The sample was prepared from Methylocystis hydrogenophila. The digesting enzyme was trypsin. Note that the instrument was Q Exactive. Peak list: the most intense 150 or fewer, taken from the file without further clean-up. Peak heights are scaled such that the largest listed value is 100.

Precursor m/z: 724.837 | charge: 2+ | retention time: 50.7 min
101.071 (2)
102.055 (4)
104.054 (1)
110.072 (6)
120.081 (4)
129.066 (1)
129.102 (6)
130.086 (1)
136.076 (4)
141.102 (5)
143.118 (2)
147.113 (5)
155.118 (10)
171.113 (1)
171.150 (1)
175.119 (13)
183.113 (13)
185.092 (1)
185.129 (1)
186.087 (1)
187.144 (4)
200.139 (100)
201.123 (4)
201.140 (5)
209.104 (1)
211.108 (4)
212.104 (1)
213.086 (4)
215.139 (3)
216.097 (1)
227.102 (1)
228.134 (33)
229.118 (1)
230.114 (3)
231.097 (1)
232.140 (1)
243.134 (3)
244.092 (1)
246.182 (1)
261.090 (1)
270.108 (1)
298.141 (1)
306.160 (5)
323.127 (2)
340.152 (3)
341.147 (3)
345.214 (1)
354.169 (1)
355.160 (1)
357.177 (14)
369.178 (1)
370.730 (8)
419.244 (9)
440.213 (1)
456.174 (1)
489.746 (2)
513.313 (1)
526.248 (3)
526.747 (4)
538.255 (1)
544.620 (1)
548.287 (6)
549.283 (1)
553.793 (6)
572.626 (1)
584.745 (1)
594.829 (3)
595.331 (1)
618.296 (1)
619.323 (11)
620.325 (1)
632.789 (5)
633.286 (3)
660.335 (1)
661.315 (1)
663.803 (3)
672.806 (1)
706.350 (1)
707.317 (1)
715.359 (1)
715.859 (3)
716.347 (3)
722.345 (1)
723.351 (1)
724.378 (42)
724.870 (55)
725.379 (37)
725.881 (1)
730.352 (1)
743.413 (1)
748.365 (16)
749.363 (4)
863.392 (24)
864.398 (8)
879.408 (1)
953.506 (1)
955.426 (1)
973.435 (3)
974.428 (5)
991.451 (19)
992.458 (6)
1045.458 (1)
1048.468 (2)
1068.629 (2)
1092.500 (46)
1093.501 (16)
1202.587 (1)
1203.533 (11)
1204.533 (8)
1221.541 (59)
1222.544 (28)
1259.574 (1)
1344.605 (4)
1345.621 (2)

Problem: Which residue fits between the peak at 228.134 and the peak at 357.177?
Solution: The peaks are 129.043 apart, matching glutamate (E) with residue mass 129.043.

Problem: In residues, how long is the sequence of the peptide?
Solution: 12 residues long.

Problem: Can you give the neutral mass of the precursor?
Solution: The m/z less the proton mass (1.00728), all multiplied by 2, is 1447.659 Da.

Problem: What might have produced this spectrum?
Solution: NIETQDEAELMR
Probability: 99%

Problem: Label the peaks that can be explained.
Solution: 200.139 = a2, 1221.541 = y10, 1092.500 = y9, 228.134 = b2, 1222.544 = y10 13C, 863.392 = y7, 991.451 = y8, 1093.501 = y9 13C, 748.365 = y6, 357.177 = b3, 175.119 = y1, 619.323 = y5, 1203.533 = y10-18, 419.244 = y3, 864.398 = y7 13C, 1204.533 = y10-18 13C, 548.287 = y4, 992.458 = y8 13C, 974.428 = y8-17, 306.160 = y2, 213.086 = internal ET-18, 749.363 = y6 13C, 211.108 = b2-17, 102.055 = imm E, 230.114 = internal TQ, 973.435 = y8-18, 215.139 = internal IE-28, 243.134 = internal IE, 340.152 = b3-17, 101.071 = imm Q, 104.054 = imm M, 231.097 = internal ET, 244.092 = internal QD, 440.213 = b4-18, 212.104 = internal TQ-18, 620.325 = y5 13C, 730.352 = y6-18, 216.097 = internal QD-28

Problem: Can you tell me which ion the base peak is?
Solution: The ion at m/z 200.139 is a2, corresponding to the first 2 residues (NI), charge 1+, minus CO.

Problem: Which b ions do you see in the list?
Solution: b2 and b3.

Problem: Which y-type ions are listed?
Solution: y1, y2, y3, y4, y5, y6, y7, y8, y9 and y10.

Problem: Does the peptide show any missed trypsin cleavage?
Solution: Missed sites: 0.